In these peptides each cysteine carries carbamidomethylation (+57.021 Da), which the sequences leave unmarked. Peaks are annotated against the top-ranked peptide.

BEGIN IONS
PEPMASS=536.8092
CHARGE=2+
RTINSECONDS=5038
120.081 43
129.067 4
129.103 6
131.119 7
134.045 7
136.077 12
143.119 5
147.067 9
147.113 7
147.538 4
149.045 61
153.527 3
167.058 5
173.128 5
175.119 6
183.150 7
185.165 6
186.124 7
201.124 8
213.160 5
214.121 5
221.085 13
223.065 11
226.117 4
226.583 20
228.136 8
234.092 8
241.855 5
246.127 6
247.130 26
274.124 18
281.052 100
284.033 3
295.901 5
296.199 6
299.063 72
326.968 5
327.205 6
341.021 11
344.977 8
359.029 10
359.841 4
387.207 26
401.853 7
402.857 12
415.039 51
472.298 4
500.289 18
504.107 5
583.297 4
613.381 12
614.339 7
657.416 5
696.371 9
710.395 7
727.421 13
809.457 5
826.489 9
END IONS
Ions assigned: 134.045: y1 +D | 247.130: y2 +I | 274.124: b2 +LC | 387.207: b3 +L | 500.289: b4 +L | 613.381: b5 +L | 727.421: b6 +N | 826.489: b7 +V | 710.395: b6-NH3 | 809.457: b7-NH3 | 246.127: a2 | 472.298: a4
Possible identities:
1. LCLLLNVID (99%)
Modifications: only the fixed ones
Monoisotopic mass: 1071.5998 Da
Precursor error: +3.8 ppm
Matched intensity: 20%
Cleavages seen: 7 of 8
Precursor neutral mass: 1071.604 Da
Peptide ends: one end was not made by the enzyme
Stretches of unproven order: L1-C2

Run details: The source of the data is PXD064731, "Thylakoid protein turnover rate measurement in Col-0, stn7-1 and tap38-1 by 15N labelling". The specimen is from Arabidopsis thaliana. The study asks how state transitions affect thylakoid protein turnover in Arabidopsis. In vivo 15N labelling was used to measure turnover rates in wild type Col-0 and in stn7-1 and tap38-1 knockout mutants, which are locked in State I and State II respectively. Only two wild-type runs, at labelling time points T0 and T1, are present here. The sample: strain: Col-0; genotype: wild type; treatment: 15N metabolic labelling. Protease for the digest: trypsin. These are HCD spectra acquired on Orbitrap Exploris 240.